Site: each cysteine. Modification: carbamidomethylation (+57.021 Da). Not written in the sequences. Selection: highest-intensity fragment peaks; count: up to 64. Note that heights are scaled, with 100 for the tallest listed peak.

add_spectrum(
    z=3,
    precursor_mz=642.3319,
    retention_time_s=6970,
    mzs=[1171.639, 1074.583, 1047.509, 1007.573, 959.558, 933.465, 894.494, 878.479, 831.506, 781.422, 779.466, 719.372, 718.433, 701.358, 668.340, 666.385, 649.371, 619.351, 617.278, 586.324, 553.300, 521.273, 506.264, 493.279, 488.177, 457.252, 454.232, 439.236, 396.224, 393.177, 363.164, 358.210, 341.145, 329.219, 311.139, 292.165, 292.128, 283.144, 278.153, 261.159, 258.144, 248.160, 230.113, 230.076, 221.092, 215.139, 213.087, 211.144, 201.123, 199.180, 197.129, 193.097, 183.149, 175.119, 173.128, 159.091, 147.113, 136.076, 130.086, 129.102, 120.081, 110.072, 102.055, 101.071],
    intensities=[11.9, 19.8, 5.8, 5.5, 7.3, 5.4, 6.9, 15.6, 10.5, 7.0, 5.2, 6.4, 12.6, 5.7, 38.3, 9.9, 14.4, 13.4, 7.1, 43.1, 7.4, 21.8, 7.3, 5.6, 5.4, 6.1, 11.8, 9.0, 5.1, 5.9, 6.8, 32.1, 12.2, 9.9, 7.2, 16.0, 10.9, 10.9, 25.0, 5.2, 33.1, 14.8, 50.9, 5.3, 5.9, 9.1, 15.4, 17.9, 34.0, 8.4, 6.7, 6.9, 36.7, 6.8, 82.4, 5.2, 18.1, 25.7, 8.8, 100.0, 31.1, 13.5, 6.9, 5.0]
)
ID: SLGVGYAAVDNPIFYKPN (confidence 99%)
Modified residues: none
Molecular formula: C90H133N21O26
Error: +0.4 ppm
Bond coverage: 10 of 17
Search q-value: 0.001
Protein: NAD(P) transhydrogenase, mitochondrial (Nnt, Q61941)
Organism: Mus musculus
Measured neutral mass: 1923.974 Da
Stretches of unproven order: S1-L2, V4-A8, V9-D10, P17-N18
Explained peaks:
immonium F	120.081
immonium Y	136.076
a2	173.128
int PI-CO	183.149
int GY-CO	193.097
b2	201.123
int PI	211.144
y2-NH3	213.087
int GY	221.092
int DN	230.076
y2	230.113
b3	258.144
int IF	261.159
int FY-CO	283.144
int GYA	292.128
int YK	292.165
int FY	311.139
y3	358.210
int GYAA	363.164
b5-H2O	396.224
int FYK	439.236
y4	521.273
int PIFYK	649.371
y5	668.340
b8-H2O	701.358
b8	719.372
y6	781.422
y7	878.479
b10	933.465
b11	1047.509

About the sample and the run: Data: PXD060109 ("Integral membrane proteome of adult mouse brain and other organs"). The analysed material came from Mus musculus. Sample details: genotype: wild type; material: heart; extract: integral membrane fraction (carbonate-extracted); time: adult. Digestion of the proteins employed trypsin.